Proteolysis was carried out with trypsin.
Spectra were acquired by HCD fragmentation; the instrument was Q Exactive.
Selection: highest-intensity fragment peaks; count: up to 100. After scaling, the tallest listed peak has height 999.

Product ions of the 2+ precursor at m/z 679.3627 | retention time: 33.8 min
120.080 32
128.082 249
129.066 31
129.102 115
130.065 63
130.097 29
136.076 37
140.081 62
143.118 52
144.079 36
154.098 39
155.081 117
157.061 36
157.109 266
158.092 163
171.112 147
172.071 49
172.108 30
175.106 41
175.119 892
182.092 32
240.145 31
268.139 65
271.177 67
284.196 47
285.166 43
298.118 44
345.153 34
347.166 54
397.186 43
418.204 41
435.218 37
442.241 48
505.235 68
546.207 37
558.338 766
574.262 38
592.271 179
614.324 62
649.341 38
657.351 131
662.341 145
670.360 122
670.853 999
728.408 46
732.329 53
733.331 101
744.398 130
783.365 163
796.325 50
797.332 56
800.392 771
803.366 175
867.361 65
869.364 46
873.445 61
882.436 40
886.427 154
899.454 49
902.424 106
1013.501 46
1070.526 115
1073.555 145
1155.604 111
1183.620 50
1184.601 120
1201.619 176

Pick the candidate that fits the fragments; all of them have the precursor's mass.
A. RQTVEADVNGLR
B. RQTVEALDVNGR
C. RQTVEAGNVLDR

Result: A, RQTVEADVNGLR.

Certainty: 0.99
Ion assignments:
mz,ion
143.12,GL-CO internal
157.11,y1-H2O
158.09,y1-NH3
171.11,GL internal
172.07,NG internal
175.12,y1
268.14,b2-NH3
271.18,y2-NH3
285.17,b2
442.24,y4-NH3
558.34,y5
614.32,b5
670.36,precursor-H2O 2+
670.85,precursor-NH3 2+
744.40,y7
783.37,b7-NH3
800.39,b7
873.45,y8
882.44,b8-NH3
899.45,b8
1013.50,b9
1070.53,b10
1073.56,y10
1183.62,b11
1184.60,y11-NH3
1201.62,y11